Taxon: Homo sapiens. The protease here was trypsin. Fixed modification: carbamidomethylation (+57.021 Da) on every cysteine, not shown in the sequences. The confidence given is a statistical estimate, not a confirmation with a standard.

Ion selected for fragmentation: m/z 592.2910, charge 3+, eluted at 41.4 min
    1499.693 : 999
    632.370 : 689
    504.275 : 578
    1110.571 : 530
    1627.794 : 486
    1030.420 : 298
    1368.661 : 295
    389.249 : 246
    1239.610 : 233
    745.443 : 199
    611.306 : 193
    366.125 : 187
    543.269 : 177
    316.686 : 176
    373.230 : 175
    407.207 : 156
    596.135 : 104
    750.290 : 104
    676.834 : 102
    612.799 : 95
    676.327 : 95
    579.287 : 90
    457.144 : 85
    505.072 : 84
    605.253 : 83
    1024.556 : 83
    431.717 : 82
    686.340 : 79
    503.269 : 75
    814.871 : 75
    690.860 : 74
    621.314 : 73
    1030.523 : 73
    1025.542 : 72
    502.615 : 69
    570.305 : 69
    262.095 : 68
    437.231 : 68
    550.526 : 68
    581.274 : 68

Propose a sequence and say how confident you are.
FKMEESYDLKDTLR
Assignment confidence: 0.99

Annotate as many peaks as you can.
y3 389.249
y4 504.275
y5 632.370
y5++ 316.686
y6 745.443
y6++ 373.230
y9 1110.571
y10 1239.610
y11 1368.661
y12 1499.693
y13 1627.794
y13+++ 543.269
b3 407.207
b8 1030.420
y8-H2O++ 503.269
y10-H2O++ 611.306
y11-NH3++ 676.327
SYD internal 366.125
y11-NH3++ iso1 676.834